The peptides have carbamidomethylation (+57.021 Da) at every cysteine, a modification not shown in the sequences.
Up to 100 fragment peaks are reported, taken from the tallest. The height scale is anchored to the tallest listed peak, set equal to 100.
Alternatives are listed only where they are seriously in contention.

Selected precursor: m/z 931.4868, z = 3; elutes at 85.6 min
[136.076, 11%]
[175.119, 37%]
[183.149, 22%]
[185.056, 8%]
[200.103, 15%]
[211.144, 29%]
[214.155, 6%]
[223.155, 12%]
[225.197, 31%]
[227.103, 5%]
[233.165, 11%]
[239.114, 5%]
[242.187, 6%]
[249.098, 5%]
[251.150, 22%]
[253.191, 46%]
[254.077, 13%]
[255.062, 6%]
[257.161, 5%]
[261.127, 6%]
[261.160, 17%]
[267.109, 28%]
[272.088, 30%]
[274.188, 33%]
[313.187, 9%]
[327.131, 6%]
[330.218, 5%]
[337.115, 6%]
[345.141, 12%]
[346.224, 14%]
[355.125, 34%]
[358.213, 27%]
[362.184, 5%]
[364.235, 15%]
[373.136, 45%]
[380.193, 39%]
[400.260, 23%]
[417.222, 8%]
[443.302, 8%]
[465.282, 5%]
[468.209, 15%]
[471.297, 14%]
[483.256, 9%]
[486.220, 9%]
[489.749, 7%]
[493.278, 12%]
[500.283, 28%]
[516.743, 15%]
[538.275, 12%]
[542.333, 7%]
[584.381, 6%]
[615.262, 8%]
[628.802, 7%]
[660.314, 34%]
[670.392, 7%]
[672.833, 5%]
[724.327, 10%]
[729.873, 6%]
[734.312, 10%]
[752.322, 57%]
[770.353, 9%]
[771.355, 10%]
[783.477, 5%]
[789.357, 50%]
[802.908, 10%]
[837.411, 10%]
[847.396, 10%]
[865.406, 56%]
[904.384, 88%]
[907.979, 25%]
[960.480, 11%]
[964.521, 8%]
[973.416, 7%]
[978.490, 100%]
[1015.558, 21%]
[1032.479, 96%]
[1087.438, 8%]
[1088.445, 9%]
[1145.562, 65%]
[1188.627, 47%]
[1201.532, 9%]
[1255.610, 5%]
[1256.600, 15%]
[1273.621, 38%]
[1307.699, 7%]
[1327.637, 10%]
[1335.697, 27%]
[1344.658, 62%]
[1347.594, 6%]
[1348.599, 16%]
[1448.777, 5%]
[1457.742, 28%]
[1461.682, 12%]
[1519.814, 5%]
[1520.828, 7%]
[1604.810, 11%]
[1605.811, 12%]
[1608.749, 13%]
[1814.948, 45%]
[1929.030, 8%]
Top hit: [Acetyl]-DNTIEHLLPLFLAQLKDECPEVR
Confidence: 0.99
Alternative assignments: none in contention
Precursor mass error: +6.1 ppm
Share of listed intensity explained: 83%
Backbone bonds with an ion: 20 of 22
Protein: Serine/threonine-protein phosphatase 2A 65 kDa regulatory subunit A alpha isoform (PPP2R1A, P30153)
Protein positions: 359-381
Residues whose order the peaks leave open: D1-N2, P20-E21
Assigned peaks:
b8: 978.490
y8: 1032.479
y7: 904.384
y9: 1145.562
y11: 1344.658
b6: 752.322
b7: 865.406
y6: 789.357
b10: 1188.627
b3: 373.136
y15: 1814.948
internal IEH: 380.193
y10: 1273.621
y1: 175.119
b3-H2O: 355.125
y5: 660.314
y2: 274.188
b2: 272.088
internal LP: 211.144
internal EH: 267.109
y4: 500.283
y12: 1457.742
internal PLF: 358.213
b11: 1335.697
y15++: 907.979
internal LP-CO: 183.149
internal HL: 251.150
internal LF: 261.160
y10-NH3: 1256.600
y8++: 516.743
b4-H2O: 468.209
internal AQ: 200.103
internal HLL: 364.235
internal LPLF: 471.297
b2-H2O: 254.077
b9++: 538.275
y13 13C: 1605.811
internal IEHL: 493.278
internal HL-CO: 223.155
a3: 345.141
b8-H2O: 960.480
y13: 1604.810
internal LF-CO: 233.165
b6-H2O: 734.312
b7-H2O: 847.396
a7: 837.411
y13++: 802.908
a6: 724.327
y11-NH3: 1327.637
internal LAQ: 313.187
y4-NH3: 483.256
b4: 486.220
b5: 615.262
y16++: 964.521
b8++: 489.749
a11: 1307.699
y10-NH3++: 628.802
internal PLFLA: 542.333
b13 13C: 1520.828
internal PLFLAQ: 670.392
internal LK: 242.187
b2-NH3: 255.062
b12: 1448.777
y11++: 672.833
internal EH-H2O: 249.098
internal IEH-H2O: 362.184
b13: 1519.814
y2-NH3: 257.161
internal EH-CO: 239.114
internal PE: 227.103
y10-H2O: 1255.610

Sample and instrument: organism=Homo sapiens. Sample conditions: clinical group: histologically normal; time: fetal; material: gut; extract: SDS-PAGE gel protein fractionation; method: gel fractionation, LTQ Orbitrap Velos; fraction: 12. The peptides result from digestion with trypsin. Ions fragmented via HCD.